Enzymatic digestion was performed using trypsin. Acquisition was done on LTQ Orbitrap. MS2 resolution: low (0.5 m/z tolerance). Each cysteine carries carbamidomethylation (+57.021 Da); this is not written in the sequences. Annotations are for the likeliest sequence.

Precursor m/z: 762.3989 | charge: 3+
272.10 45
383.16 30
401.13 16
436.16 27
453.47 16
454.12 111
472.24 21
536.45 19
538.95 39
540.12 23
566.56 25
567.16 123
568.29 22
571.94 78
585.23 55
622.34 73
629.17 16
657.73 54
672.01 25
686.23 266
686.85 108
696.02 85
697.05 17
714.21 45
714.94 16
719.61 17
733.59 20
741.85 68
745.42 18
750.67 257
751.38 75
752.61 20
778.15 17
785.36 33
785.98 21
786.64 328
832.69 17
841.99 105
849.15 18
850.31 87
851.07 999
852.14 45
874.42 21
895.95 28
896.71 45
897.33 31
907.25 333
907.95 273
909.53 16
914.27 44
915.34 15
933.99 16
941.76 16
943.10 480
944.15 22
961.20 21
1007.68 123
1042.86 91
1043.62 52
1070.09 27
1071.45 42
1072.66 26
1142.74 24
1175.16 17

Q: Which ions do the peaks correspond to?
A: 272.10 = b(3) | 383.16 = b(4)-H2O | 454.12 = b(5)-H2O | 472.24 = b(5) | 567.16 = b(6)-H2O | 568.29 = b(6)-H2O isotope | 585.23 = b(6) | 622.34 = y(11)++ | 686.85 = y(13)++ | 696.02 = y(20)+++ | 714.21 = b(7) | 750.67 = y(14)++ | 785.36 = b(8) | 786.64 = y(15)++ | 841.99 = y(16)-H2O++ | 851.07 = y(16)++ | 907.25 = y(17)++ | 914.27 = b(9) | 915.34 = b(9) isotope | 943.10 = y(18)++ | 1007.68 = y(19)++ | 1042.86 = y(20)++ | 1071.45 = y(9) | 1142.74 = y(10)

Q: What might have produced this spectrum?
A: EAAEAIEAEGATAPLTELLHSR[+6.0201] (confidence 99%)

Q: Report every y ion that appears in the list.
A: y9, y10, y11, y13, y14, y15, y16, y17, y18, y19 and y20.

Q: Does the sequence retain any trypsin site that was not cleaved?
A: There are none.